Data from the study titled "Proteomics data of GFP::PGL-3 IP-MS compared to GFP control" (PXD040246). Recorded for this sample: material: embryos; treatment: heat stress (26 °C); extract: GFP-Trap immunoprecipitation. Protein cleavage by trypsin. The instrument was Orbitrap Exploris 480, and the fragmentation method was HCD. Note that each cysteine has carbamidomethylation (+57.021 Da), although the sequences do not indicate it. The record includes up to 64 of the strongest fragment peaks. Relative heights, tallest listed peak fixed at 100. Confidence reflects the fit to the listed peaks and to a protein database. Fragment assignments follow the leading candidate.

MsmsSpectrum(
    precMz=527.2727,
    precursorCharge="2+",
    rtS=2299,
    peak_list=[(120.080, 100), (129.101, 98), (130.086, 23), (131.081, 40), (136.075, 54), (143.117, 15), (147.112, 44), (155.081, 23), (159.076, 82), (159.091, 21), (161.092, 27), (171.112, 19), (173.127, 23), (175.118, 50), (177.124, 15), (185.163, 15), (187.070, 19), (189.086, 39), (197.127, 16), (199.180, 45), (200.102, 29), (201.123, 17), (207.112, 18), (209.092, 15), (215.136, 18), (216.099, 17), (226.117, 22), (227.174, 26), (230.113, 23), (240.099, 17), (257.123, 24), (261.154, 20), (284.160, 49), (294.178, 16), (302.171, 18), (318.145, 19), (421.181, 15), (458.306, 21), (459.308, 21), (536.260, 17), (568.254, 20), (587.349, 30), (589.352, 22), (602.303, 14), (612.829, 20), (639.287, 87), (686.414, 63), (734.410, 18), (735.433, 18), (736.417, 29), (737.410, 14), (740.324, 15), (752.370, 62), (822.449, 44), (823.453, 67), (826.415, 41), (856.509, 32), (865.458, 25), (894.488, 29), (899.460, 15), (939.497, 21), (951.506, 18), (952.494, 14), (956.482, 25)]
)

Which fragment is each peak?
147.112: y1; 261.154: y2; 421.181: y3; 568.254: y4; 639.287: y5; 752.370: y6; 865.458: y7; 952.494: y8; 189.086: b2; 302.171: b3; 129.101: y1-H2O; 130.086: y1-NH3; 284.160: b3-H2O; 161.092: a2; 120.080: Imm-F

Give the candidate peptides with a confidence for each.
TSLLAFCNK [secure, 99%]